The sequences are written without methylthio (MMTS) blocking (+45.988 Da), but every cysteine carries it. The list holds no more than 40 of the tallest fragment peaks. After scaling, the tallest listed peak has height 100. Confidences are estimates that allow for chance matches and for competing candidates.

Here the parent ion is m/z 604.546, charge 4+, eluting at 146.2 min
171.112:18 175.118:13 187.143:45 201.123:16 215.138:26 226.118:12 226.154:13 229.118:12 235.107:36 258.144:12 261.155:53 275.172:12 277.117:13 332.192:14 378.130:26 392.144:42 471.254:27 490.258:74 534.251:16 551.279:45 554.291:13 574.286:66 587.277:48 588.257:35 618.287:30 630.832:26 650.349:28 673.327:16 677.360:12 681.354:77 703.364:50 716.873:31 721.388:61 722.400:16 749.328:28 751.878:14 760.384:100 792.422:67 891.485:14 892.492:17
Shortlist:
#1 DKQVM(ox)MFSATLSQEIRPICR	0.90
#2 DKQVMM(ox)FSATLSQEIRPICR	0.10
The fragments leave the site open.
Mods: oxidation on M5 | Theoretical neutral mass: 2414.1579 Da | Bonds covered: 10 of 19 | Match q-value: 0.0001 | Protein match: ATP-dependent RNA helicase SUB2 (SUB2, Q07478) | Protein positions: 240-259 | Organism: Saccharomyces cerevisiae
Fragment ions (first sequence):
171.112 18 ?
175.118 13 y1
187.143 45 ?
201.123 16 ?
215.138 26 ?
226.118 12 b2-H2O
226.154 13 ?
229.118 12 ?
235.107 36 ?
258.144 12 ?
261.155 53 ?
275.172 12 ?
277.117 13 ?
332.192 14 ?
378.130 26 ?
392.144 42 ?
471.254 27 b4
490.258 74 ?
534.251 16 y4
551.279 45 ?
554.291 13 b5-CH4SO
574.286 66 y9++
587.277 48 ?
588.257 35 ?
618.287 30 b5
630.832 26 y10++
650.349 28 ?
673.327 16 y5-NH3
677.360 12 ?
681.354 77 y11++
703.364 50 ?
716.873 31 y12++
721.388 61 ?
722.400 16 ?
749.328 28 b6
751.878 14 y13-NH3++
760.384 100 y13++
792.422 67 ?
891.485 14 ?
892.492 17 ?

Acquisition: The biological material was derived from Saccharomyces cerevisiae. Yeast grown in YPD to mid-log phase and lysed by cryogrinding with NEM. Lysate was native or urea-denatured, then pulled down with OtUBD or control resin and eluted with glycine pH 2.5. Proteins were MMTS-alkylated, trypsin-digested and analysed by LC-MS/MS on a Q Exactive. The proteins were cleaved with trypsin. Instrument used: Q Exactive.